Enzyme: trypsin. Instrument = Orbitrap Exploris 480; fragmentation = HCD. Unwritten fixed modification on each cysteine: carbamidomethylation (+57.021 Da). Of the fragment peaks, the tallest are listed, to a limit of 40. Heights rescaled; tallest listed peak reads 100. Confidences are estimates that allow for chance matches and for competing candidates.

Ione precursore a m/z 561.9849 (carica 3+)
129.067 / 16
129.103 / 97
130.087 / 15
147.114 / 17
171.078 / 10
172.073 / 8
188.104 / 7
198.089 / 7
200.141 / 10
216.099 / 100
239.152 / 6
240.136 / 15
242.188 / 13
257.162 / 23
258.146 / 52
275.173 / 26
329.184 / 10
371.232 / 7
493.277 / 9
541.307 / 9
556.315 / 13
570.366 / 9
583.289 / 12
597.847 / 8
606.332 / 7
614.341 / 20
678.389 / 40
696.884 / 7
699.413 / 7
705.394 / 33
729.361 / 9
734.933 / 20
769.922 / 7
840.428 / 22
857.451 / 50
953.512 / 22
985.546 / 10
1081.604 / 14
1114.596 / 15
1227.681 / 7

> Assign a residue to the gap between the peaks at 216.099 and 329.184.
Peak-to-peak difference 113.085; matches leucine or isoleucine (L/I), residue mass 113.084.

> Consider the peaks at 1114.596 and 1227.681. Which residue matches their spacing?
A residue mass of 113.084, that of leucine or isoleucine (L/I), matches the observed gap of 113.085.

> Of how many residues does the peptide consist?
14 residues.

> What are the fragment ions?
y(1)-H2O 129.10
y(1)-NH3 130.09
y(1) 147.11
a(2) 188.10
b(2)-H2O 198.09
b(2) 216.10
int IK 242.19
y(2)-H2O 257.16
y(2)-NH3 258.15
y(2) 275.17
b(3) 329.18
int KIE 371.23
y(8)²⁺ 493.28
precursor-NH3³⁺ 556.32
b(5) 570.37
int PDRVD 583.29
y(10)²⁺ 614.34
y(11)²⁺ 678.39
b(12)-NH3²⁺ 696.88
b(6) 699.41
b(12)²⁺ 705.39
y(12)²⁺ 734.93
y(7)-NH3 840.43
y(7) 857.45
y(8) 985.55
y(9) 1114.60
y(10) 1227.68

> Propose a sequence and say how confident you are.
TNIKIEKPDRVDQK
Confidence: secure, 99%
Close rivals: none found

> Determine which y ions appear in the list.
y1, y2, y7, y8, y9, y10, y11 and y12.

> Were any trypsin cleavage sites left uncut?
After K4 and R10; 2 in total.